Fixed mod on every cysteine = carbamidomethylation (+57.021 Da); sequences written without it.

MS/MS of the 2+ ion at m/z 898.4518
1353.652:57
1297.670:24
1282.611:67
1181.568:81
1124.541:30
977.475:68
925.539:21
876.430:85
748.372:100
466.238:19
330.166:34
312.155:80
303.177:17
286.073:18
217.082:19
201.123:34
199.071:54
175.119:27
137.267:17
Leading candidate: ESLLATGFTGAPNAYQR (prob. 99%)
Modified residues: none
Calculated mass: 1794.8901 Da
Precursor mass error: -0.6 ppm
Explained intensity: 91%
Cleavages seen: 12 of 16
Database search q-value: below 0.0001
Precursor neutral mass: 1794.889 Da
Annotated peaks: y1 175.119; y2 303.177; y3 466.238; y6 748.372; y8 876.430; y10 1124.541; y11 1181.568; y12 1282.611; y13 1353.652; b2 217.082; b3 330.166; b10 977.475; b2-18 199.071; b3-18 312.155; internal SL 201.123

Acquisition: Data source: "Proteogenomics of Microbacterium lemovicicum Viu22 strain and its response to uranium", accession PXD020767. The origin of the sample is Microbacterium sp. LEw-1055. The sample: strain: Viu22. The enzyme used for digestion was trypsin. Spectrometer: Q Exactive HF.